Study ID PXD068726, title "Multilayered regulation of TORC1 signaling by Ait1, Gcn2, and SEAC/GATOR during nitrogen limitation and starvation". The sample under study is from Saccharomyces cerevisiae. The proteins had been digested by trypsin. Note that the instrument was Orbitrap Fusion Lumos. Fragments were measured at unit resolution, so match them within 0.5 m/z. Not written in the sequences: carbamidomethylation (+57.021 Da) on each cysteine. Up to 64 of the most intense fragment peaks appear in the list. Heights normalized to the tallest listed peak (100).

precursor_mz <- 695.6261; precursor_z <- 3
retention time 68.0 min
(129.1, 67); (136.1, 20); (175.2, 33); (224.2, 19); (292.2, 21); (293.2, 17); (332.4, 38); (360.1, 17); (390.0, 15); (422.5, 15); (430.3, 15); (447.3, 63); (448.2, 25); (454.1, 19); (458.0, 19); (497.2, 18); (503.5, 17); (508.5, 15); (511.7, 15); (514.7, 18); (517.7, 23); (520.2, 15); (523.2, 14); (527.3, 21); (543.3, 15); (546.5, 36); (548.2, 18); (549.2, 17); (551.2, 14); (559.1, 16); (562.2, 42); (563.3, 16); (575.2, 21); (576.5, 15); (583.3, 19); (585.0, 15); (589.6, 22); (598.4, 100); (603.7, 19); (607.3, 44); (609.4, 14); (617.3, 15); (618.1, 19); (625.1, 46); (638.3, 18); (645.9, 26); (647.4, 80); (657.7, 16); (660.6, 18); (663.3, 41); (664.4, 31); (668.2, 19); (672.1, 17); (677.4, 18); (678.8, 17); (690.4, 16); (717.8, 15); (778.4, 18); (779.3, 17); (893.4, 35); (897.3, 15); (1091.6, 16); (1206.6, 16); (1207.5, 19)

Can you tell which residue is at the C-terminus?
Arginine [R].

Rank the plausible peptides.
KYEVNFDT[+79.9663]DDDTDSGKR (99%)

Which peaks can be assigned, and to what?
175.2 is y_1, 360.1 is y_3, 447.3 is y_4, 224.2 is y_4²⁺, 562.2 is y_5, 332.4 is y_6²⁺, 778.4 is y_7, 893.4 is y_8, 897.3 is y_15²⁺, 292.2 is b_2, 520.2 is b_4, 430.3 is y_4-NH3, 546.5 is y_10-H3PO4²⁺, 677.4 is y_12-H3PO4²⁺, 617.3 is b_5-NH3, 136.1 is imm(Y), 448.2 is y_4 iso1, 563.3 is y_5 iso1

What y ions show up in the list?
y1, y3, y4, y5, y6, y7, y8 and y15.

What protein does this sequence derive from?
Protein BCP1 (BCP1, Q06338), residues 198 to 214.

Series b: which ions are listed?
b2 and b4.